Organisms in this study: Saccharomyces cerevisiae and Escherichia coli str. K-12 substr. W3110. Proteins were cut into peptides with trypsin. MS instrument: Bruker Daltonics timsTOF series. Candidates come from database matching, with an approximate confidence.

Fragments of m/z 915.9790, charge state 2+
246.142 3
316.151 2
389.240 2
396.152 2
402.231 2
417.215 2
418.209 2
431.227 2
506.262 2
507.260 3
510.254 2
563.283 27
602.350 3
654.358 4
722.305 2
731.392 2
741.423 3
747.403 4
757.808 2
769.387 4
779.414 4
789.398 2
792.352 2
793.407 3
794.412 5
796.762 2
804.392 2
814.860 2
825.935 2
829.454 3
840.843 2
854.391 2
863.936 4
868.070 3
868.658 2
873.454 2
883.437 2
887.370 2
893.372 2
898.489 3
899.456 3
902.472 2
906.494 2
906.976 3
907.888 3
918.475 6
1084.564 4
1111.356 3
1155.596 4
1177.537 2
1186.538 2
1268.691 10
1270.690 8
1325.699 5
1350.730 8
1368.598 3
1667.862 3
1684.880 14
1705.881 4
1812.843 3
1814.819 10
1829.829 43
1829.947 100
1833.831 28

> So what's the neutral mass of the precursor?
That works out to 1829.943 Da: (m/z − 1.00728) × 2.

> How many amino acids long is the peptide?
Its length is 18 residues.

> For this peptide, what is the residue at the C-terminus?
Glutamine, Q.

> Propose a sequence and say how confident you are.
SKTIATENAPAAIGPYVQ, probability 99%

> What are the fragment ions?
y5 (563.283) | b17 (1684.880) | b13 (1268.691) | b14 (1325.699) | y7 (747.403) | b12 (1155.596) | b11 (1084.564) | b14-H2O++ (654.358) | b17-NH3 (1667.862) | b16++ (793.407) | b6 (602.350) | b9-NH3 (899.456) | p-H2O++ (906.976) | y2 (246.142) | b10++ (507.260) | b7 (731.392) | y4 (506.262) | internal GPYV (417.215) | internal IGPY (431.227)

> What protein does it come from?
2-iminobutanoate/2-iminopropanoate deaminase (ridA, P0AF93, Escherichia coli), residues 2 to 19.

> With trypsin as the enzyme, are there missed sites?
The peptide has 1, after K2.

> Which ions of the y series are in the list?
y2, y4, y5 and y7.